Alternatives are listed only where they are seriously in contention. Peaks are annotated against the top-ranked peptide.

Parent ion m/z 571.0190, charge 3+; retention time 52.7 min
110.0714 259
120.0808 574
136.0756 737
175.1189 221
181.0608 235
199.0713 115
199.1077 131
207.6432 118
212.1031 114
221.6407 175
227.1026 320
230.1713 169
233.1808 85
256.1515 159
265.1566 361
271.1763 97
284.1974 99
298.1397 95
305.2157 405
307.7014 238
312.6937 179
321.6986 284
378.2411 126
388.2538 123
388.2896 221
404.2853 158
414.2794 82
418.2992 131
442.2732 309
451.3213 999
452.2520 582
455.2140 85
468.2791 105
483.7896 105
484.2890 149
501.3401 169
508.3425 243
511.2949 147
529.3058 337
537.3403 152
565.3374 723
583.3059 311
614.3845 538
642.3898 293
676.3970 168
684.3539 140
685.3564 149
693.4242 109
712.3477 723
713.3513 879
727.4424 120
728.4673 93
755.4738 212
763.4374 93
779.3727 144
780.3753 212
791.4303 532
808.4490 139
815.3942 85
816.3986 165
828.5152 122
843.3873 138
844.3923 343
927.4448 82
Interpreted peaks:
immonium H	110.07
immonium Y	136.08
b1++	221.64
b2-H2O++	256.15
b2++	265.16
whole tag	305.22
b3-H2O++	312.69
b3++	321.70
b4++	378.24
a1	414.28
b1	442.27
y1	451.32
b6-H2O++	483.79
b2-H2O	511.29
b2	529.31
prec-NH3+++	565.34
y2	614.38
b3	642.39
b4	755.47
y4	828.52
Peptide matches:
#1 (tmtpro)-HSLLQTLYK(tmtpro), probability 0.99
Elemental formula: C67[13C]14H133N15[15N]4O20 | Monoisotopic mass: 1710.0325 Da | Precursor error: +1.5 ppm | Cleavages seen: 7 of 8 | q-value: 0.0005 | Protein's organism: Homo sapiens | Neutral mass: 1710.035 Da | Order taken from the database: T6-L7

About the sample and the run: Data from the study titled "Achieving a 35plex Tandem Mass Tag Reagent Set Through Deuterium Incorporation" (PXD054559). In terms of species, the sample is from Homo sapiens. Cell lysis in 8 M urea/EPPS, reduction (TCEP), alkylation (iodoacetamide), chloroform-methanol precipitation, Lys-C/trypsin digestion, TMTpro/TMTproD labelling with bridge channel, pooling, Sep-Pak desalting; Orbitrap Exploris 480 / Eclipse LC-MS/MS. The sample: material: cells. Enzymatic digestion was performed using trypsin. Fragmentation | HCD.